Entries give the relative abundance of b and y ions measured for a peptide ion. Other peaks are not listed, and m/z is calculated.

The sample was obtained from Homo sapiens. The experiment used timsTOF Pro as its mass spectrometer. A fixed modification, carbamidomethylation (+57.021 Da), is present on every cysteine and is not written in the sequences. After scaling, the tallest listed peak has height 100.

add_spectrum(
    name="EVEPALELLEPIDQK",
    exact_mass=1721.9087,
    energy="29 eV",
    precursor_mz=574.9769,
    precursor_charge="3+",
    peakList=[(390.1983, 48, "y3+"), (600.3351, 56, "y5+"), (639.3348, 55, "b6+"), (729.3777, 35, "y6+"), (768.3774, 18, "b7+"), (842.4618, 65, "y7+"), (881.4615, 44, "b8+"), (955.5459, 54, "y8+"), (1084.5885, 100, "y9+")]
)

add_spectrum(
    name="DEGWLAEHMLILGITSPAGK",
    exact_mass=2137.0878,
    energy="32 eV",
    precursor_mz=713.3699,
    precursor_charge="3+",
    peakList=[(245.0768, 52, "b2+"), (337.1976, 100, "y7++"), (372.2242, 54, "y4+"), (422.2504, 24, "y9++"), (459.2562, 97, "y5+"), (469.7038, 89, "b8++"), (488.1776, 29, "b4+"), (535.2240, 62, "b9++"), (560.3038, 49, "y6+"), (601.2617, 42, "b5+"), (648.3081, 41, "b11++"), (673.3879, 60, "y7+"), (704.8501, 46, "b12++"), (730.4094, 75, "y8+"), (733.3608, 38, "b13++"), (769.4240, 57, "y15++"), (801.3414, 23, "b7+"), (825.9660, 50, "y16++"), (843.4935, 42, "y9+"), (938.4003, 20, "b8+"), (947.5164, 25, "y18++"), (956.5775, 20, "y10+"), (1069.4408, 9, "b9+"), (1069.6616, 43, "y11+"), (1182.5248, 11, "b10+"), (1295.6089, 11, "b11+")]
)

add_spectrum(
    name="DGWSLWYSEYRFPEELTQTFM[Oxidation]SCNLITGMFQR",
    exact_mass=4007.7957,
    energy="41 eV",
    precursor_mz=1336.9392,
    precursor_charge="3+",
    peakList=[(450.2459, 74, "y3+"), (581.2864, 60, "y4+"), (638.3079, 65, "y5+"), (739.3556, 7, "y6+"), (745.3304, 63, "b6+"), (852.4396, 48, "y7+"), (908.3937, 15, "b7+"), (965.5237, 53, "y8+"), (975.9471, 92, "y16++"), (1080.4891, 66, "b17++"), (1097.0105, 67, "y18++"), (1144.5184, 42, "b18++"), (1326.6293, 100, "y11+")]
)

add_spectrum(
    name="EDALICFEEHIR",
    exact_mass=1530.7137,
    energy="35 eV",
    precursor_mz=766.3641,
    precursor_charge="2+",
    peakList=[(316.1139, 72, "b3+"), (425.2619, 36, "y3+"), (429.1980, 33, "b4+"), (542.2820, 41, "b5+"), (683.3471, 37, "y5+"), (702.3127, 53, "b6+"), (830.4155, 61, "y6+"), (990.4462, 100, "y7+"), (1103.5303, 12, "y8+"), (1216.6143, 24, "y9+")]
)

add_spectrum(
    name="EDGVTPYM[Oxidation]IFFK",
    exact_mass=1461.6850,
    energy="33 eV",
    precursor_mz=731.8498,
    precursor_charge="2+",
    peakList=[(245.0768, 38, "b2+"), (294.1812, 51, "y2+"), (302.0983, 50, "b3+"), (401.1667, 53, "b4+"), (441.2496, 36, "y3+"), (502.2144, 53, "b5+"), (554.3337, 45, "y4+"), (599.2672, 18, "b6+"), (701.3691, 46, "y5+"), (864.4324, 31, "y6+"), (961.4852, 100, "y7+"), (1022.4500, 5, "b9+"), (1062.5328, 69, "y8+")]
)

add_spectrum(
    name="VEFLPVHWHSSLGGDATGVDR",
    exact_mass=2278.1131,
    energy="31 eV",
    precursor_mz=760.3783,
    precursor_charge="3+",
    peakList=[(229.1183, 100, "b2+"), (376.1867, 66, "b3+"), (489.2708, 66, "b4+"), (547.2834, 92, "y5+"), (618.3206, 59, "y6+"), (636.3024, 52, "y13++"), (716.8723, 52, "b12++"), (733.3475, 48, "y7+"), (773.8937, 50, "b14++"), (790.3690, 31, "y8+"), (797.8715, 64, "y15++"), (847.3904, 47, "y9+"), (847.4057, 44, "y16++"), (895.9321, 71, "y17++"), (952.4741, 62, "y18++"), (960.4745, 61, "y10+"), (1026.0083, 77, "y19++"), (1053.0079, 69, "b20++"), (1271.5974, 41, "y13+")]
)

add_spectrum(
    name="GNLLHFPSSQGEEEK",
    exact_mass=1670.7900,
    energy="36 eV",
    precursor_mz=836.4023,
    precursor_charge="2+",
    peakList=[(398.2398, 100, "b4+"), (405.1980, 86, "y3+"), (534.2406, 82, "y4+"), (535.2987, 55, "b5+"), (806.3527, 97, "y7+"), (990.4374, 30, "y9+"), (1137.5059, 77, "y10+")]
)

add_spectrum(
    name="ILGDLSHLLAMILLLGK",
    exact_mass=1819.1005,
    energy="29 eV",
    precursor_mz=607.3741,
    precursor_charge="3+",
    peakList=[(317.2183, 95, "y3+"), (430.3024, 87, "y4+"), (517.3057, 100, "b10++"), (543.3865, 59, "y5+"), (582.8259, 73, "b11++"), (611.3912, 81, "y11++"), (695.9100, 56, "b13++"), (711.4493, 77, "y13++"), (736.3988, 33, "b7+"), (787.5110, 50, "y7+"), (797.4734, 78, "y15++"), (849.4828, 40, "b8+"), (854.0155, 82, "y16++"), (971.6322, 29, "y9+"), (1033.6040, 57, "b10+"), (1164.6445, 49, "b11+")]
)

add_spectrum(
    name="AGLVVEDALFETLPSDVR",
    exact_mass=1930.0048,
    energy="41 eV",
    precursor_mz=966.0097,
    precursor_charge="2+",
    peakList=[(341.2183, 48, "b4+"), (440.2867, 59, "b5+"), (569.3293, 17, "b6+"), (573.2991, 99, "y5+"), (684.3563, 73, "b7+"), (686.3832, 44, "y6+"), (755.3934, 92, "b8+"), (787.4308, 73, "y7+"), (868.4775, 40, "b9+"), (916.4734, 100, "y8+"), (1063.5419, 27, "y9+"), (1144.5885, 19, "b11+")]
)

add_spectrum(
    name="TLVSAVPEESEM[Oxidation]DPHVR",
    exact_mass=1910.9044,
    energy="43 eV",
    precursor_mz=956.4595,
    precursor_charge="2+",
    peakList=[(274.1874, 67, "y2+"), (401.2395, 100, "b4+"), (472.2766, 55, "b5+"), (508.2990, 60, "y4+"), (571.3450, 57, "b6+"), (623.3260, 51, "y5+"), (899.4040, 22, "y7+"), (986.4360, 9, "y8+"), (1013.5150, 51, "b10+"), (1115.4786, 38, "y9+"), (1244.5212, 18, "y10+"), (1341.5740, 53, "y11+")]
)